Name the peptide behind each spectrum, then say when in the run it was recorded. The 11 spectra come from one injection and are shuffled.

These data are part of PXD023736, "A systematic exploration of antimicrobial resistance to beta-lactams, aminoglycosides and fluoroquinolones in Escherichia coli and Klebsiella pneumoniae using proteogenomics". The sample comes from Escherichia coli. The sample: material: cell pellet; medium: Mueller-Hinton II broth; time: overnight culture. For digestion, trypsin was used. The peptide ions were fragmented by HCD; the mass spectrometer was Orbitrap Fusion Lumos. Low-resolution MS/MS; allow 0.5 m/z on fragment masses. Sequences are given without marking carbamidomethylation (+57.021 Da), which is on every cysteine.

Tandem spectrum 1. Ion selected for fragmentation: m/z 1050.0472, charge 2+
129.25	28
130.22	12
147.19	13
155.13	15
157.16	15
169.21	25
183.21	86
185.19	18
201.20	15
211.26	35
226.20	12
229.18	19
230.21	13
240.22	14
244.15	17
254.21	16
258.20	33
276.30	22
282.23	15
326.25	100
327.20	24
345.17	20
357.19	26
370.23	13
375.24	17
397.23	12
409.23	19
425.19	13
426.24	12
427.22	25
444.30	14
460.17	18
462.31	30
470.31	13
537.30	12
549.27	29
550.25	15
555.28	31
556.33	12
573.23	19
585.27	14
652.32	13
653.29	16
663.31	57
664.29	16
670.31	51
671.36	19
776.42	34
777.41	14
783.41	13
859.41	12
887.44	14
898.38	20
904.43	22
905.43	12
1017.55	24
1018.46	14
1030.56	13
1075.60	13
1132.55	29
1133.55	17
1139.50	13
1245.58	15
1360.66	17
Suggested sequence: IAPLDTQDIDLQINSSVEK
Confidence: firm
Other possibilities: none
Annotated peaks:
m/z 147.19: y1
m/z 157.16: a2
m/z 185.19: b2
m/z 254.21: a3
m/z 282.23: b3
m/z 357.19: y3-H2O
m/z 375.24: y3
m/z 462.31: y4
m/z 549.27: y5
m/z 663.31: y6
m/z 664.29: y6 isotope
m/z 776.42: y7
m/z 777.41: y7 isotope
m/z 887.44: y8-NH3
m/z 904.43: y8
m/z 905.43: y8 isotope
m/z 1017.55: y9
m/z 1018.46: y9 isotope
m/z 1132.55: y10
m/z 1133.55: y10 isotope
m/z 1245.58: y11
m/z 1360.66: y12
RT: 54.8 min

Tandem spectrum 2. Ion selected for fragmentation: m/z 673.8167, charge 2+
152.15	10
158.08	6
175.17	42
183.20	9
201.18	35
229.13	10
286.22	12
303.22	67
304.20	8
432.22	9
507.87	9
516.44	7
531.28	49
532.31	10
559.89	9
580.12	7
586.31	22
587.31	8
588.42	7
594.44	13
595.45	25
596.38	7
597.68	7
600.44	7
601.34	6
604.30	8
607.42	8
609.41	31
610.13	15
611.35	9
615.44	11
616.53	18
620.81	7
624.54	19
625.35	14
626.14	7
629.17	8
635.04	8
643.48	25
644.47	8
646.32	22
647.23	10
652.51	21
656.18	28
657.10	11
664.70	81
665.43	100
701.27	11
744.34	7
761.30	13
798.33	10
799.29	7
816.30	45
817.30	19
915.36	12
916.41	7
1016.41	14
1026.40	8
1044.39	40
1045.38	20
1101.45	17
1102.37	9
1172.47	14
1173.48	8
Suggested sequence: EVSNRDDVEQR
Confidence: firm
Other possibilities: none
Annotated peaks:
m/z 158.08: y1-NH3
m/z 175.17: y1
m/z 201.18: a2
m/z 229.13: b2
m/z 286.22: y2-NH3
m/z 303.22: y2
m/z 432.22: y3
m/z 516.44: y8++
m/z 531.28: y4
m/z 532.31: y4 isotope
m/z 559.89: y9++
m/z 586.31: b5
m/z 587.31: b5 isotope
m/z 600.44: y10-H2O++
m/z 609.41: y10++
m/z 646.32: y5
m/z 647.23: y5 isotope
m/z 664.70: prec-H2O++
m/z 701.27: b6
m/z 744.34: y6-NH3
m/z 761.30: y6
m/z 798.33: b7-H2O
m/z 816.30: b7
m/z 817.30: b7 isotope
m/z 915.36: b8
m/z 916.41: b8 isotope
m/z 1016.41: a9
m/z 1026.40: b9-H2O
m/z 1044.39: b9
m/z 1045.38: b9 isotope
m/z 1101.45: y9-NH3
m/z 1102.37: y9-NH3 isotope
m/z 1172.47: b10
m/z 1173.48: b10 isotope
RT: 3.6 min

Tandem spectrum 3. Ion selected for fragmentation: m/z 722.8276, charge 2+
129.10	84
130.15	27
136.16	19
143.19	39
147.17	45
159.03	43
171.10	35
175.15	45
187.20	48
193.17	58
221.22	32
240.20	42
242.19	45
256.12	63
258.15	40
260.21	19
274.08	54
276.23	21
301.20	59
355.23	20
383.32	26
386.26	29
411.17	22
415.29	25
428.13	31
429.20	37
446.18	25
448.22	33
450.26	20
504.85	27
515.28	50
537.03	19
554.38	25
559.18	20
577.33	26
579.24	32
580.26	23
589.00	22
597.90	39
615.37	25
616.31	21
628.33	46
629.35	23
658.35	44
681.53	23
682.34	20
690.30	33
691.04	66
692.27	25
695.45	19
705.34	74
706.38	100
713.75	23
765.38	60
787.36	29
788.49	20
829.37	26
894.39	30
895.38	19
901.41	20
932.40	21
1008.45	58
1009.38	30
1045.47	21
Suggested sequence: DASVNEHIEQM(ox)R
Confidence: firm
Other possibilities: none
Annotated peaks:
m/z 159.03: a2
m/z 175.15: y1
m/z 187.20: b2
m/z 256.12: b3-H2O
m/z 274.08: b3
m/z 355.23: b4-H2O
m/z 415.29: y6++
m/z 450.26: y3
m/z 537.03: y8++
m/z 579.24: y4
m/z 713.75: prec-H2O++
m/z 829.37: y6
RT: 10.5 min

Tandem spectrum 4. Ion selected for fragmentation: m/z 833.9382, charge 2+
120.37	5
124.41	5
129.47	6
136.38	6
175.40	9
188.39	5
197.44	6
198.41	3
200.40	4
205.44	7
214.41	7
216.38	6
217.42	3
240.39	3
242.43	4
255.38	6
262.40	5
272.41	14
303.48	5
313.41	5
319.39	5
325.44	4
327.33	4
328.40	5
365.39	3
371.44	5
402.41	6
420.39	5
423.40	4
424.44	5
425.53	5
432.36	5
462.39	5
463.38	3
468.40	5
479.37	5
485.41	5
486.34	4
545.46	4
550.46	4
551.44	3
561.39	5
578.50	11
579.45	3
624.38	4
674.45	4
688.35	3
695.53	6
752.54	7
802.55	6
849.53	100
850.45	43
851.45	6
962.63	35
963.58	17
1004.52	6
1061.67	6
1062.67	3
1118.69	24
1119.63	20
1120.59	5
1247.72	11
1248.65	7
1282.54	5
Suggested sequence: GM(ox)NTEGVLPGPLNVPR
Confidence: good
Other possibilities: none
Annotated peaks:
m/z 175.40: y1
m/z 272.41: y2
m/z 371.44: y3
m/z 468.40: y4-NH3
m/z 485.41: y4
m/z 624.38: y12++
m/z 688.35: b7-NH3
m/z 695.53: y6
m/z 752.54: y7
m/z 849.53: y8
m/z 850.45: y8 isotope
m/z 962.63: y9
m/z 963.58: y9 isotope
m/z 1061.67: y10
m/z 1062.67: y10 isotope
m/z 1118.69: y11
m/z 1119.63: y11 isotope
m/z 1247.72: y12
m/z 1248.65: y12 isotope
RT: 42.8 min

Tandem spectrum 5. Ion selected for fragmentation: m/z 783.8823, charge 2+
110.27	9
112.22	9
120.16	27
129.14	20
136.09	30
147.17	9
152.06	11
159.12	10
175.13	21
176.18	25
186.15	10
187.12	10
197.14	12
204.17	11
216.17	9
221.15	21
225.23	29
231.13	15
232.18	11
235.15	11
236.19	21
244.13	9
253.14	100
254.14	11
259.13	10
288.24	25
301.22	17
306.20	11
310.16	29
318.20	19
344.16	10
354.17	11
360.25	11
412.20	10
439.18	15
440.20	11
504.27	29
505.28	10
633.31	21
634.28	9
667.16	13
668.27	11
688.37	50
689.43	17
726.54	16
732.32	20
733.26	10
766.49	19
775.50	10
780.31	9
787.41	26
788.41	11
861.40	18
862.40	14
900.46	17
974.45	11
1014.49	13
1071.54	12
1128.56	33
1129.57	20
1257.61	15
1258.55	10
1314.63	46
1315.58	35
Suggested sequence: DHGEGGNLVGSALQGR
Confidence: firm
Other possibilities: none
Annotated peaks:
m/z 175.13: y1
m/z 232.18: y2
m/z 235.15: b2-H2O
m/z 253.14: b2
m/z 310.16: b3
m/z 360.25: y3
m/z 439.18: b4
m/z 667.16: b7
m/z 688.37: y7
m/z 689.43: y7 isotope
m/z 726.54: y15++
m/z 780.31: b8
m/z 787.41: y8
m/z 788.41: y8 isotope
m/z 861.40: b9-H2O
m/z 900.46: y9
m/z 1014.49: y10
m/z 1071.54: y11
m/z 1128.56: y12
m/z 1129.57: y12 isotope
m/z 1257.61: y13
m/z 1258.55: y13 isotope
m/z 1314.63: y14
m/z 1315.58: y14 isotope
RT: 25.9 min

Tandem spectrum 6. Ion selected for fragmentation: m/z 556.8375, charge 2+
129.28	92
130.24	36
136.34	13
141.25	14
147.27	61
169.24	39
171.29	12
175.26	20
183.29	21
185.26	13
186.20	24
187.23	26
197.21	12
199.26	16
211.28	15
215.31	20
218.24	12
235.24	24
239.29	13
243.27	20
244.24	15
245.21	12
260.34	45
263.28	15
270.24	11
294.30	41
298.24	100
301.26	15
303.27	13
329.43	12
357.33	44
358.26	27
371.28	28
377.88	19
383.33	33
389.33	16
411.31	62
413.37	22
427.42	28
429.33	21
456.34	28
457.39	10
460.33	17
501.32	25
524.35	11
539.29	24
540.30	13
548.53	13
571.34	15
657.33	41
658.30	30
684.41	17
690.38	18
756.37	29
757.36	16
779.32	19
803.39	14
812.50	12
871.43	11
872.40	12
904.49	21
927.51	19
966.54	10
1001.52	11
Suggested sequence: GKDKLDVPIK
Confidence: firm
Other possibilities: none
Annotated peaks:
m/z 129.28: y1-H2O
m/z 147.27: y1
m/z 169.24: b2-NH3
m/z 186.20: b2
m/z 243.27: y2-NH3
m/z 260.34: y2
m/z 301.26: b3
m/z 357.33: y3
m/z 411.31: b4-H2O
m/z 429.33: b4
m/z 456.34: y4
m/z 457.39: y4 isotope
m/z 524.35: b5-H2O
m/z 571.34: y5
m/z 657.33: b6
m/z 684.41: y6
m/z 756.37: b7
m/z 757.36: b7 isotope
m/z 812.50: y7
m/z 927.51: y8
m/z 966.54: b9
RT: 12.1 min

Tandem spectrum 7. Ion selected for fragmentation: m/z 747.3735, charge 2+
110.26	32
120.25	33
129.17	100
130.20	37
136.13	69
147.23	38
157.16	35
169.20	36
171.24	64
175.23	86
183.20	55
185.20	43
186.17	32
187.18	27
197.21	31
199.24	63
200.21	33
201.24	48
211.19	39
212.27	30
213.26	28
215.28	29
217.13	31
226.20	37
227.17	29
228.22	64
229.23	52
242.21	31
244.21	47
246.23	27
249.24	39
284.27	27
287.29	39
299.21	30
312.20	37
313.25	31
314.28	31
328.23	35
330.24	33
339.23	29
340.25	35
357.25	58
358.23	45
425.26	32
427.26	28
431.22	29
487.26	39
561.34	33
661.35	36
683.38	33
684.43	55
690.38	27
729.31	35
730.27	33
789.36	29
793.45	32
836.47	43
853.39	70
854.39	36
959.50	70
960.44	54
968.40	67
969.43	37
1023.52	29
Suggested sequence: VVNNVDYELLCR
Confidence: firm
Other possibilities: none
Annotated peaks:
m/z 136.13: immonium Y
m/z 157.16: y1-H2O
m/z 171.24: a2
m/z 175.23: y1
m/z 199.24: b2
m/z 427.26: b4
m/z 431.22: y3-NH3
m/z 561.34: y4
m/z 690.38: y5
m/z 853.39: y6
m/z 854.39: y6 isotope
m/z 968.40: y7
m/z 969.43: y7 isotope
RT: 40.4 min

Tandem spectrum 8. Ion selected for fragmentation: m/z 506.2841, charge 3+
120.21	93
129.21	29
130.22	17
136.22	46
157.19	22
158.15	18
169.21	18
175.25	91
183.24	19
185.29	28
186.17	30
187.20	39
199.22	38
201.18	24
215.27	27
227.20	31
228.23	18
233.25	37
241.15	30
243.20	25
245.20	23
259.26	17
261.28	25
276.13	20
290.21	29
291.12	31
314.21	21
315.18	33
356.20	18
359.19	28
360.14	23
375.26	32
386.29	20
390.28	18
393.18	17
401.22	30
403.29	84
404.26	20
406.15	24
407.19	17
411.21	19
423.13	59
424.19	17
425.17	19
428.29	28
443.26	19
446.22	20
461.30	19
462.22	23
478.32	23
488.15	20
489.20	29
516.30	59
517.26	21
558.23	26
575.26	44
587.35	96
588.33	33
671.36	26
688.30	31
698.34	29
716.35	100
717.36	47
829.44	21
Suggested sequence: FLNAEIIEAILDR
Confidence: firm
Other possibilities: none
Annotated peaks:
m/z 120.21: immonium F
m/z 157.19: y1-H2O
m/z 175.25: y1
m/z 233.25: a2
m/z 243.20: b2-H2O
m/z 261.28: b2
m/z 290.21: y2
m/z 359.19: y6++
m/z 375.26: b3
m/z 401.22: b7++
m/z 403.29: y3
m/z 404.26: y3 isotope
m/z 428.29: b4-H2O
m/z 446.22: b4
m/z 516.30: y4
m/z 517.26: y4 isotope
m/z 558.23: b5-NH3 or b10++
m/z 575.26: b5
m/z 587.35: y5
m/z 588.33: y5 isotope
m/z 688.30: b6
m/z 716.35: y6
m/z 717.36: y6 isotope
m/z 829.44: y7
RT: 82.9 min

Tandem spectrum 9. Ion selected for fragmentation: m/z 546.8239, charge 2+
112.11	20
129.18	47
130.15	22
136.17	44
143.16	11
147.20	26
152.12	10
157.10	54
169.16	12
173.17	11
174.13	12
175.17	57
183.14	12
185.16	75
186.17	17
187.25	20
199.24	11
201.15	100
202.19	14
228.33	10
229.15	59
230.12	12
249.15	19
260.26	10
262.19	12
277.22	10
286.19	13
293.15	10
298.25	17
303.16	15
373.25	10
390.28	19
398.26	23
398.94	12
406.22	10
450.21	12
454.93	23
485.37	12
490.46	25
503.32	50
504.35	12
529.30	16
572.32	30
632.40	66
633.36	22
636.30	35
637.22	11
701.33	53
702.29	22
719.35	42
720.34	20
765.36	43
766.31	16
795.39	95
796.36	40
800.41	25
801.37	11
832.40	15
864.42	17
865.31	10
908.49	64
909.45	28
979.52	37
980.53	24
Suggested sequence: IALYELSKR
Confidence: firm
Other possibilities: none
Annotated peaks:
m/z 136.17: immonium Y
m/z 157.10: a2 or y1-H2O
m/z 175.17: y1
m/z 185.16: b2
m/z 286.19: y2-NH3
m/z 298.25: b3
m/z 303.16: y2
m/z 373.25: y3-NH3
m/z 390.28: y3
m/z 398.26: y6++
m/z 454.93: y7++
m/z 490.46: y8++
m/z 503.32: y4
m/z 504.35: y4 isotope
m/z 572.32: b5-H2O
m/z 632.40: y5
m/z 633.36: y5 isotope
m/z 795.39: y6
m/z 796.36: y6 isotope
m/z 908.49: y7
m/z 909.45: y7 isotope
m/z 979.52: y8
m/z 980.53: y8 isotope
RT: 24.7 min

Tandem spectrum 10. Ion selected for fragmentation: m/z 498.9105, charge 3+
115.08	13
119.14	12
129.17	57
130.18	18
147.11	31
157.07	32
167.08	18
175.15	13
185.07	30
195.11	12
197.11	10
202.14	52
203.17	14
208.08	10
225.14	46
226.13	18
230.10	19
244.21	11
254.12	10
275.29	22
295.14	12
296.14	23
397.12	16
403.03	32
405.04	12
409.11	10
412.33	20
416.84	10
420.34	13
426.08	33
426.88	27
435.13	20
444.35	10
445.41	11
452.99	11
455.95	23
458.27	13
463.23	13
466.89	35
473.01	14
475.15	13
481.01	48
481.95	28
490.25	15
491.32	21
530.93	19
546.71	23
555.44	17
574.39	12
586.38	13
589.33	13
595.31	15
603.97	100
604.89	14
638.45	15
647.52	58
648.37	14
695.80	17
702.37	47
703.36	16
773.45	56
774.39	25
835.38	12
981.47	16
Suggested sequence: SNSPQEERYEKK
Confidence: firm
Other possibilities: none
Annotated peaks:
m/z 129.17: y1-H2O
m/z 147.11: y1
m/z 185.07: b2-NH3
m/z 202.14: b2
m/z 275.29: y2
m/z 403.03: y9+++
m/z 491.32: y7++
m/z 555.44: y8++
m/z 603.97: y9++
m/z 647.52: y10++
m/z 981.47: y7
RT: 3.2 min

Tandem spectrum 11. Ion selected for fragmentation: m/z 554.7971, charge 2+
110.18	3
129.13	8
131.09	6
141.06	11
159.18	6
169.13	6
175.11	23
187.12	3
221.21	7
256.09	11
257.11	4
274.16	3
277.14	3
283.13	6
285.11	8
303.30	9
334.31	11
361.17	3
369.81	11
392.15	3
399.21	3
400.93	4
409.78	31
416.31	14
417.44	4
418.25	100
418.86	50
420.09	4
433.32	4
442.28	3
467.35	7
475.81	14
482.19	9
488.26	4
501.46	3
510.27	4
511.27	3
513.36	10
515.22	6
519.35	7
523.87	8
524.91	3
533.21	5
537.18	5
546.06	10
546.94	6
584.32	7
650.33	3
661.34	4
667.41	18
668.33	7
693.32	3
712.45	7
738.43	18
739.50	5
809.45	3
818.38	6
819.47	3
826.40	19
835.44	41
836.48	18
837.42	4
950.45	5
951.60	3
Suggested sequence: ASDPANHLKR
Confidence: firm
Other possibilities: none
Annotated peaks:
m/z 110.18: immonium H
m/z 131.09: a2
m/z 141.06: b2-H2O
m/z 159.18: b2
m/z 175.11: y1
m/z 256.09: b3-H2O
m/z 274.16: b3
m/z 285.11: y2-H2O
m/z 303.30: y2
m/z 334.31: y5++
m/z 369.81: y6++
m/z 399.21: y3-NH3
m/z 416.31: y3
m/z 417.44: y3 isotope
m/z 418.25: y7++
m/z 442.28: b5
m/z 475.81: y8++
m/z 519.35: y9++
m/z 546.06: prec-H2O++
m/z 650.33: y5-NH3
m/z 667.41: y5
m/z 668.33: y5 isotope
m/z 693.32: b7
m/z 738.43: y6
m/z 739.50: y6 isotope
m/z 818.38: y7-NH3
m/z 819.47: y7-NH3 isotope
m/z 835.44: y7
m/z 836.48: y7 isotope
m/z 950.45: y8
m/z 951.60: y8 isotope
RT: 4.1 min